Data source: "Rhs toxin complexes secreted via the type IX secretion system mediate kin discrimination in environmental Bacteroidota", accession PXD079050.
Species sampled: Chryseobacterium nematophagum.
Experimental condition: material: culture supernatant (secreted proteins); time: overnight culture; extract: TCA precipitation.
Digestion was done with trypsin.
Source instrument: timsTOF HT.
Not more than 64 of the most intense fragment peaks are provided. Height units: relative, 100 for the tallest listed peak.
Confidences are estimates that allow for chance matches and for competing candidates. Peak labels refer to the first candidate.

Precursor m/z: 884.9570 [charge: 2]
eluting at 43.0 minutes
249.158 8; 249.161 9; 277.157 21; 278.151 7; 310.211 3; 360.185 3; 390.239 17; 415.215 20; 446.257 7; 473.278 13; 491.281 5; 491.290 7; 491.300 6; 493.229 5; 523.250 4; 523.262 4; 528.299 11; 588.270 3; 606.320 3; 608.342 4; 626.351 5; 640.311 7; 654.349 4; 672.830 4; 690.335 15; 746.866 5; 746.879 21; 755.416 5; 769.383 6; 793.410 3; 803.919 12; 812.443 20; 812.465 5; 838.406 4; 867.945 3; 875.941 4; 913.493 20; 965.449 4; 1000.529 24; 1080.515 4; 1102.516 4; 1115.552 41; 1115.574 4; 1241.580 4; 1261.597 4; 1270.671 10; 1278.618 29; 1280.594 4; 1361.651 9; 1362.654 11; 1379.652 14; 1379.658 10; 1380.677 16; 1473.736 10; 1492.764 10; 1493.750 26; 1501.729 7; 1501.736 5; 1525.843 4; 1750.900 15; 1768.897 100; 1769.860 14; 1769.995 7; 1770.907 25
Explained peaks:
278.151 y2
415.215 y3
528.299 y4
755.416 y6
812.443 y7
913.493 y8
1000.529 y9
1115.552 y10
1278.618 y11
1379.658 y12
690.335 y12 2+
1492.764 y13
746.879 y13 2+
277.157 b2
390.239 b3
491.290 b4
654.349 b5
769.383 b6
1261.597 y11-NH3
1361.651 y12-H2O
1362.654 y12-NH3
473.278 b4-H2O
838.406 b7-H2O
1473.736 b13-H2O
249.161 a2
626.351 a5
875.941 precursor-H2O 2+
1768.897 precursor
493.229 internal LTYD
Top hit: YLLTYDSTGNIIHMK
Assignment confidence: high
PTMs: none
Chemical formula: C80H125N19O24S
Mass error: +7.3 ppm
Backbone bonds with an ion: 11 of 14
Precursor neutral mass: 1767.899 Da